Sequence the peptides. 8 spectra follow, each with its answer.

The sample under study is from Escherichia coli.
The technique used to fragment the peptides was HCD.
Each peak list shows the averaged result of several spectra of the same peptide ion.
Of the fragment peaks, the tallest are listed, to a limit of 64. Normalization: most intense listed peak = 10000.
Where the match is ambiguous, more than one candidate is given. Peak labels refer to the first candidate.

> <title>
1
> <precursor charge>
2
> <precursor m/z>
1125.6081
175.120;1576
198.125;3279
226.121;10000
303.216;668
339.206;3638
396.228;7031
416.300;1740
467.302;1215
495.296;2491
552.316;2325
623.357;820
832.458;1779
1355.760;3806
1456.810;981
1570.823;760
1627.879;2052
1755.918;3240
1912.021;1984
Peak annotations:
* 175.12 = y1
* 303.22 = y2
* 416.30 = y3
* 832.46 = y7
* 1355.76 = y12
* 1456.81 = y13
* 1627.88 = y15
* 1755.92 = y17
* 1912.02 = y19
* 226.12 = b2
* 339.21 = b3
* 396.23 = b4
* 495.30 = b5
* 552.32 = b6
* 623.36 = b7
* 198.13 = a2
* 467.30 = a5
Candidate: [Carbamidomethyl]-PAIGVGAGNTPVVIDETADIKR (near certain, 99%)
Calculated mass: 2249.2016 Da
Taxon: Escherichia coli
Residues whose order the peaks leave open: P1-A2, G8-N9, P11-D15, E16-D19

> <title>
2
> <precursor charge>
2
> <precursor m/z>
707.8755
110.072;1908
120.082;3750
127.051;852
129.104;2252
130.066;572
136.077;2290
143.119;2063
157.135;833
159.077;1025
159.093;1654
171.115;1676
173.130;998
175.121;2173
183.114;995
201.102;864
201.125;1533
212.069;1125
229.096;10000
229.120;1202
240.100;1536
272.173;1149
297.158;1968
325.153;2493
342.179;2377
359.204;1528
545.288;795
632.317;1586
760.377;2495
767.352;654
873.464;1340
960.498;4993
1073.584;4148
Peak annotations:
* 175.12 = y1
* 272.17 = y2
* 359.20 = y3
* 545.29 = y4
* 632.32 = y5
* 760.38 = y6
* 873.46 = y7
* 960.50 = y8
* 1073.58 = y9
* 229.10 = b2
* 342.18 = b3
* 212.07 = b2-NH3
* 325.15 = b3-NH3
* 201.10 = a2
* 143.12 = internal GL-CO
* 171.12 = internal GL
* 173.13 = internal LS-CO
* 183.11 = internal LS-H2O
* 201.13 = internal LS
* 159.09 = W immonium
Candidate: [Carbamidomethyl]-NGLLSIQSWSPR (near certain, 99%)
Calculated mass: 1413.7365 Da
Taxon: Escherichia coli
Residues whose order the peaks leave open: N1-G2

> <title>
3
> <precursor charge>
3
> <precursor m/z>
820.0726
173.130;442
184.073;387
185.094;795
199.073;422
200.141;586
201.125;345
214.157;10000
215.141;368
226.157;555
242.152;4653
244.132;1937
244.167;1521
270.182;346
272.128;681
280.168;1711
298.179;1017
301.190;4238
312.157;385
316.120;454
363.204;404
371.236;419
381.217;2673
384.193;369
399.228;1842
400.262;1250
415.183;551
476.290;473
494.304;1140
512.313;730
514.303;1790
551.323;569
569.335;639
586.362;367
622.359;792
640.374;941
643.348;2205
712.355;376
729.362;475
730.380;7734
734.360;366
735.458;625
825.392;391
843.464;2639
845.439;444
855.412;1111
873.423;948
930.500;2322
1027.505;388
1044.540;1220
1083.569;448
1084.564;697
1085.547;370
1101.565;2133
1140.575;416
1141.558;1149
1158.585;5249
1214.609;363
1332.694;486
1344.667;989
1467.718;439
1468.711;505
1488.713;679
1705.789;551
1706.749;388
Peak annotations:
* 244.17 = y2
* 301.19 = y3
* 400.26 = y4
* 514.30 = y5
* 643.35 = y6
* 730.38 = y7
* 843.46 = y8
* 930.50 = y9
* 1044.54 = y10
* 1101.57 = y11
* 1158.59 = y12
* 1344.67 = y13
* 1488.71 = y15
* 1705.79 = y17
* 242.15 = b2
* 640.37 = b6
* 226.16 = y2-H2O
* 1140.58 = y12-H2O
* 1141.56 = y12-NH3
* 622.36 = b6-H2O
* 214.16 = a2
* 173.13 = internal SL-CO
* 185.09 = internal PS
* 201.13 = internal SL
* 215.14 = internal LT
* 280.17 = internal PSL-H2O
* 298.18 = internal PSL
* 399.23 = internal PSLT
* 415.18 = internal WGGN
* 512.31 = internal PSLTL
* 569.34 = internal PSLTLG
Candidate: [Carbamidomethyl]-LAPSLTLGC[Carbamidomethyl]GSWGGNSISENVGPK (near certain, 99%)
Calculated mass: 2457.1958 Da
Taxon: Escherichia coli
Residues whose order the peaks leave open: L1-A2, P3-T6, G8-C9, G10-S11, P23-K24

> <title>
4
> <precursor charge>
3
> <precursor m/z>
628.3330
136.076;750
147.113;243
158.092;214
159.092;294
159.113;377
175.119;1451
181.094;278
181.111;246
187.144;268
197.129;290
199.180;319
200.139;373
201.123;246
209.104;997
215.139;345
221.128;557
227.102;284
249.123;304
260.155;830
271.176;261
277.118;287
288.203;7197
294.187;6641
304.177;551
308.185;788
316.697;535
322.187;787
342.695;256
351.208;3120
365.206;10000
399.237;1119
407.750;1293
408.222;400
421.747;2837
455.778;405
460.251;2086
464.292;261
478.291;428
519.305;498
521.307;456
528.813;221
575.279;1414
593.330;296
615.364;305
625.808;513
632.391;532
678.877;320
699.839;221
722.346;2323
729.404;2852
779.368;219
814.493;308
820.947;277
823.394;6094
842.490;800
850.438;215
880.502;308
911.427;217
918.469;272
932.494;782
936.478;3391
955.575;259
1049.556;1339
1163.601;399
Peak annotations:
* 175.12 = y1
* 288.20 = y2
* 460.25 = y4
* 575.28 = y5
* 722.35 = y6
* 823.39 = y7
* 936.48 = y8
* 1049.56 = y9
* 1163.60 = y10
* 209.10 = b2
* 322.19 = b3
* 158.09 = y1-NH3
* 271.18 = y2-NH3
* 918.47 = y8-H2O
* 304.18 = b3-H2O
* 181.11 = a2
* 187.14 = internal LT-CO
* 197.13 = internal LT-H2O
* 215.14 = internal LT
* 221.13 = internal TF-CO
* 249.12 = internal TF
Candidate: HALPM[Carbamidomethyl]INILTFDGDIR (near certain, 99%)
Calculated mass: 1881.9771 Da
Taxon: Escherichia coli
Residues whose order the peaks leave open: H1-A2, P4-I6, G13-D14

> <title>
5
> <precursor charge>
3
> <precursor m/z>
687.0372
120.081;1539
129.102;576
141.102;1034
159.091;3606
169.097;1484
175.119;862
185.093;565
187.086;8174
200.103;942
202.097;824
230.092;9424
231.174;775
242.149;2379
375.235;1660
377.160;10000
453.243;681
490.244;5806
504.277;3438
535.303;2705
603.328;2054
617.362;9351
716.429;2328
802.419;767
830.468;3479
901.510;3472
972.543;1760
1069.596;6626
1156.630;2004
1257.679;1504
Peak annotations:
* 175.12 = y1
* 375.24 = y3
* 504.28 = y4
* 617.36 = y5
* 716.43 = y6
* 830.47 = y7
* 901.51 = y8
* 972.54 = y9
* 1069.60 = y10
* 535.30 = y10^2
* 1156.63 = y11
* 1257.68 = y12
* 230.09 = b1
* 377.16 = b2
* 490.24 = b3
* 603.33 = b4
* 802.42 = b6
* 202.10 = a1
* 141.10 = internal PA-CO
* 169.10 = internal PA
* 185.09 = internal SP
* 200.10 = internal QA
* 242.15 = internal LQ
* 453.24 = internal PAANV
* 120.08 = F immonium
* 159.09 = W immonium
Candidate: [Carbamyl]-WFILQATSPAANVLETVR (near certain, 99%)
Calculated mass: 2058.0898 Da
Taxon: Escherichia coli
Residues whose order the peaks leave open: Q5-A6, T16-V17

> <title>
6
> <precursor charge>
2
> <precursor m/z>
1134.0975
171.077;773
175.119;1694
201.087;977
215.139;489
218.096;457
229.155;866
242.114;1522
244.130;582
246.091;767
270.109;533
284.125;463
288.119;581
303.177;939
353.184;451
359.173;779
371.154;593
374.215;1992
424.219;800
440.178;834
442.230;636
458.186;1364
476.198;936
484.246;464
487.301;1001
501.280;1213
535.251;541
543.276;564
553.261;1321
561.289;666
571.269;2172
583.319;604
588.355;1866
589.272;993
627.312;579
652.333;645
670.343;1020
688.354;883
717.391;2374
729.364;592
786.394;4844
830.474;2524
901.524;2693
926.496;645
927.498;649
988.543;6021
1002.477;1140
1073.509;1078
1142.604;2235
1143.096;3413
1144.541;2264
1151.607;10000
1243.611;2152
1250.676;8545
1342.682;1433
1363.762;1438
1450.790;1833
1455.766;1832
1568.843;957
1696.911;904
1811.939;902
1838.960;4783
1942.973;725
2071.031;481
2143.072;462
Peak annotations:
* 175.12 = y1
* 303.18 = y2
* 374.22 = y3
* 487.30 = y4
* 717.39 = y6
* 830.47 = y7
* 988.54 = y9
* 1151.61 = y10
* 1250.68 = y11
* 1363.76 = y12
* 1450.79 = y13
* 1838.96 = y17
* 284.13 = b3-NH3
* 201.09 = internal AE
* 215.14 = internal TL
* 270.11 = internal AES-H2O
* 288.12 = internal AES
Candidate: DGKKSTAESIVYSALETLAQR (near certain, 99%)
Calculated mass: 2266.1805 Da
Taxon: Escherichia coli
Residues whose order the peaks leave open: D1-K4, S5-E8, S13-A14, E16-T17

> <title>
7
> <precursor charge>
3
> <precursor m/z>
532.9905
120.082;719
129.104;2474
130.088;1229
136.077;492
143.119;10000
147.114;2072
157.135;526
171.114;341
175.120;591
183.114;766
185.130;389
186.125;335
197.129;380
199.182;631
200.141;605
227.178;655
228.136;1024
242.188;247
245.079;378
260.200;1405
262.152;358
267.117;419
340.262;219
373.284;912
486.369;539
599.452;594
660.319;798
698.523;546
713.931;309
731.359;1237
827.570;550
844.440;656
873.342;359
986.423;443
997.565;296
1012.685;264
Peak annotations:
* 147.11 = y1
* 260.20 = y2
* 373.28 = y3
* 486.37 = y4
* 599.45 = y5
* 698.52 = y6
* 827.57 = y7
* 1012.69 = y9
* 713.93 = y13^2
* 171.11 = b1
* 228.14 = b2
* 129.10 = y1-H2O
* 130.09 = y1-NH3
* 242.19 = y2-H2O
* 143.12 = a1
* 200.14 = a2
* 186.13 = internal GK
* 199.18 = internal LI-CO
* 227.18 = internal LI
* 245.08 = internal DE
* 340.26 = internal LIL
Candidate: [Carbamidomethyl]-LGLDEGKEVLILLK (very likely, 95%)
Calculated mass: 1595.9498 Da
Taxon: Escherichia coli
Residues whose order the peaks leave open: L3-E5, G6-K7

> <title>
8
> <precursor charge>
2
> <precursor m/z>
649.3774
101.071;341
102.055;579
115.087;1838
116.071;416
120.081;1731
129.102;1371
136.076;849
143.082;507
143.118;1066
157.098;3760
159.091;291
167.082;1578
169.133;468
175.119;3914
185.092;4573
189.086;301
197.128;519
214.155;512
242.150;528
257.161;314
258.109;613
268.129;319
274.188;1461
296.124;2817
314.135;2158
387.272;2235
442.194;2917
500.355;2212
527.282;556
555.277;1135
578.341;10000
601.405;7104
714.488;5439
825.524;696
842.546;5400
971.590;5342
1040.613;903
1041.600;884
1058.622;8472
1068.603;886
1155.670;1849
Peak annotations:
* 175.12 = y1
* 274.19 = y2
* 387.27 = y3
* 500.36 = y4
* 601.41 = y5
* 714.49 = y6
* 842.55 = y7
* 971.59 = y8
* 1058.62 = y9
* 1155.67 = y10
* 578.34 = y10^2
* 143.08 = b1
* 257.16 = y2-NH3
* 825.52 = y7-NH3
* 1040.61 = y9-H2O
* 1041.60 = y9-NH3
* 115.09 = a1
* 157.10 = internal PS-CO
* 167.08 = internal PS-H2O
* 185.09 = internal PS
* 214.16 = internal QL-CO
* 242.15 = internal QL
* 258.11 = internal EQ
* 296.12 = internal PSE-H2O
* 314.14 = internal PSE
* 442.19 = internal PSEQ
* 555.28 = internal PSEQL
* 101.07 = Q immonium
* 102.06 = E immonium
Candidate: [Carbamyl]-VPSEQLTLLVR (near certain, 99%)
Calculated mass: 1296.7402 Da
Taxon: Escherichia coli
Residues whose order the peaks leave open: none